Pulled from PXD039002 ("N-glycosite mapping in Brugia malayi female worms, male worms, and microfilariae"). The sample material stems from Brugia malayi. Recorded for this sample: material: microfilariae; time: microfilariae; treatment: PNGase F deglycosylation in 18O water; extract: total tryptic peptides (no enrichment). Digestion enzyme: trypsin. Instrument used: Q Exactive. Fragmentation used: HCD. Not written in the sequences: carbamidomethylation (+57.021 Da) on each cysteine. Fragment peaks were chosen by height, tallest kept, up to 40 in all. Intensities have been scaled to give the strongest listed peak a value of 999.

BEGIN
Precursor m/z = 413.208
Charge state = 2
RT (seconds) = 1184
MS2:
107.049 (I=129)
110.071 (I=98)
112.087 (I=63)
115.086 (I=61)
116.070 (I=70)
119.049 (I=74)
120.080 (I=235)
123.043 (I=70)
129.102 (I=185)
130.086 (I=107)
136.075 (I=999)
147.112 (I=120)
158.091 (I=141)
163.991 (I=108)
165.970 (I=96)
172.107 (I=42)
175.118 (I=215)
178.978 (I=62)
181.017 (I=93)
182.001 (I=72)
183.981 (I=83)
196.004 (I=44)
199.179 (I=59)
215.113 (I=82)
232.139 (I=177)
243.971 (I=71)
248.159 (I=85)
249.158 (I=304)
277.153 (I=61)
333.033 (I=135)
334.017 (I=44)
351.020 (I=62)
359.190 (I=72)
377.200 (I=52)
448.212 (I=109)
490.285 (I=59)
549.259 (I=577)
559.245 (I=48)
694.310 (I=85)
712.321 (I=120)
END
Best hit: LYTSEGR (high, 99%)
Modifications: none
Molecular formula: C35H56N10O13
Calculated monoisotopic mass: 824.4028 Da
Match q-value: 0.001
Organism: Brugia malayi
Residues whose order the peaks leave open: S4-E5
Peaks accounted for:
- 175.118: y1 +R
- 232.139: y2 +G
- 448.212: y4 +SE
- 549.259: y5 +T
- 712.321: y6 +Y
- 277.153: b2 +LY
- 158.091: y1-NH3
- 215.113: y2-NH3
- 694.310: y6-H2O
- 249.158: a2
- 112.087: immonium R-NH3
- 136.075: immonium Y